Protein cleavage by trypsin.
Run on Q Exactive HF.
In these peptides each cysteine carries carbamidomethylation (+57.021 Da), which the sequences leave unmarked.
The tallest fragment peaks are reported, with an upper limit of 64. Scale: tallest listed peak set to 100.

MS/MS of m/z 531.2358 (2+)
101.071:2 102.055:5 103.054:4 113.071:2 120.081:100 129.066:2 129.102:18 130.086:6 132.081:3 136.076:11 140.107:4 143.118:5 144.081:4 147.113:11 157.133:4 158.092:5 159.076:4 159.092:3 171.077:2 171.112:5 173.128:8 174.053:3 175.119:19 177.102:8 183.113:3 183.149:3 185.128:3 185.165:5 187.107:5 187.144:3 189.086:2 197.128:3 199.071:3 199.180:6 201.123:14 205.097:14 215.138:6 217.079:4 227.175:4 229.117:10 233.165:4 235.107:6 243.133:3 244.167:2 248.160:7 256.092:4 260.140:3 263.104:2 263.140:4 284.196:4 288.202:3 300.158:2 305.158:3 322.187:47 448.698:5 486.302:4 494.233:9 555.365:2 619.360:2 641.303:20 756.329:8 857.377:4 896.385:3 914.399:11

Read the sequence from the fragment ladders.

The 2+ precursor at m/z 531.2358 corresponds to a neutral mass of 1060.457 Da.

Starting from water plus a proton (19.018), the y series reads from the C-terminus:
y1 175.119: +156.101 = R
y2 322.187: +147.068 = F
y4 494.233: +172.046 = a gap consistent with D + G
y5 641.303: +147.070 = F
y6 756.329: +115.026 = D
y7 857.377: +101.048 = T
y8 914.399: +57.022 = G
Whole peptide (MH+) minus the last y ion: 147.07 = F

Reading, N- to C-terminus: FGTDF[172.046 Da]FR (unresolved stretches are given as masses).

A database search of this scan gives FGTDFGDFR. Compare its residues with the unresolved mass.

172.046: GD, 172.048 by calculation
The whole peptide comes to 1060.461 Da, against 1060.457 measured.

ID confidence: secure
Peak assignments: y1 175.119 | y2 322.187 | y4 494.233 | y5 641.303 | y6 756.329 | y7 857.377 | y8 914.399 | b2 205.097 | y1-NH3 158.092 | y2-NH3 305.158 | y8-H2O 896.385 | y8-H2O²⁺ 448.698 | a2 177.102 | int(GT) 159.076 | int(TD-CO) 189.086 | int(TD-H2O) 199.071 | int(TD) 217.079 | int(DF-CO) 235.107 | int(DF) 263.104 | Imm-F 120.081